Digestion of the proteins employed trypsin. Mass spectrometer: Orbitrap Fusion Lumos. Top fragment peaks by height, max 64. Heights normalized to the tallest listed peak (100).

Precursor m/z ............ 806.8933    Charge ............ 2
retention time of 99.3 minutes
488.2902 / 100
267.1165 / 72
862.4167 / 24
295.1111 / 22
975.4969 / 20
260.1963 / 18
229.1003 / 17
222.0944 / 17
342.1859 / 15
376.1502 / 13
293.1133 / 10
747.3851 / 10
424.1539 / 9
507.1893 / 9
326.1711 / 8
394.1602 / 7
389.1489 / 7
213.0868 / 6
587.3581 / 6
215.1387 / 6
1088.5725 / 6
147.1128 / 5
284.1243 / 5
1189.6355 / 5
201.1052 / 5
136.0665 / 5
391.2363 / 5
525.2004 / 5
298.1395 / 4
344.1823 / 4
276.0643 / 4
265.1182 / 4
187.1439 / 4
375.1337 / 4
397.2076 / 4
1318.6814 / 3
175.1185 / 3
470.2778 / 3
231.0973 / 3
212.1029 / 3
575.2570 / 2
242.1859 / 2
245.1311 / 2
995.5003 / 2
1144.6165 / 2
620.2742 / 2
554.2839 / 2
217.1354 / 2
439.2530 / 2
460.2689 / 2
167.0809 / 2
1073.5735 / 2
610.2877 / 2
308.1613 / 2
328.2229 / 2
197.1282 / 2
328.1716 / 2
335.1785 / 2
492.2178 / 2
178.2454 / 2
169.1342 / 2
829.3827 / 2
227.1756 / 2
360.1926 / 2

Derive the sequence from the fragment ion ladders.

Taking the precursor at m/z 806.8933 with its charge of 2+, we get a neutral mass of 1611.772 Da.

y ladder from the C-terminus, baseline water + proton = 19.018:
y1 147.1128: +128.0950 = K
y2 260.1963: +113.0835 = L/I
y3 391.2363: +131.0400 = M
y4 488.2902: +97.0539 = P
y5 587.3581: +99.0679 = V
y6 747.3851: +160.0270 = C(+57.02)
y7 862.4167: +115.0316 = D
y8 975.4969: +113.0802 = L/I
y9 1088.5725: +113.0756 = L/I
y10 1189.6355: +101.0630 = T
y11 1318.6814: +129.0459 = E
Step from the last y ion to MH+: 294.10 = perhaps F + M(+15.99), or M + Y (order unknown)

b series, read from the N-terminus, starting from a proton (1.007):
b2 295.1111: +294.1038 = perhaps F + M(+15.99), or M + Y (order unknown)
b3 424.1539: +129.0428 = E
b4 525.2004: +101.0465 = T

Reading, N- to C-terminus: (294.1038 Da)ETLLDC[+57.0215]VPMLK (unresolved stretches are given as masses). Read L as L or I.

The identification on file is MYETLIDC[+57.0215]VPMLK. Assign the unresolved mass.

The gap of 294.1038 is MY, calculated 294.104.
Calculated mass 1611.771 Da; observed 1611.772 Da.

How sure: secure
Assigned peaks:
m/z 147.11: y1
m/z 169.13: int VP-CO
m/z 187.14: int TL-CO
m/z 197.13: int VP
m/z 201.11: int PM-CO
m/z 213.09: int ET-H2O
m/z 215.14: int TL
m/z 217.14: int ML-CO
m/z 227.18: int LI
m/z 229.10: int PM
m/z 231.10: int ET
m/z 242.19: y2-H2O
m/z 245.13: int ML
m/z 260.20: y2
m/z 265.12: int YE-CO
m/z 267.12: a2
m/z 276.06: int DC[+57.0215]
m/z 293.11: int YE
m/z 295.11: b2
m/z 326.17: int ETL-H2O
m/z 328.17: int VPM
m/z 328.22: int TLI
m/z 342.19: int PML
m/z 344.18: int ETL
m/z 375.13: int DC[+57.0215]V
m/z 376.15: int YET-H2O
m/z 389.15: int IDC[+57.0215]
m/z 391.24: y3
m/z 394.16: int YET
m/z 424.15: b3
m/z 470.28: y4-H2O
m/z 488.29: y4
m/z 507.19: b4-H2O
m/z 525.20: b4
m/z 587.36: y5
m/z 620.27: b5-H2O
m/z 747.39: y6
m/z 862.42: y7
m/z 975.50: y8
m/z 1088.57: y9
m/z 1189.64: y10
m/z 1318.68: y11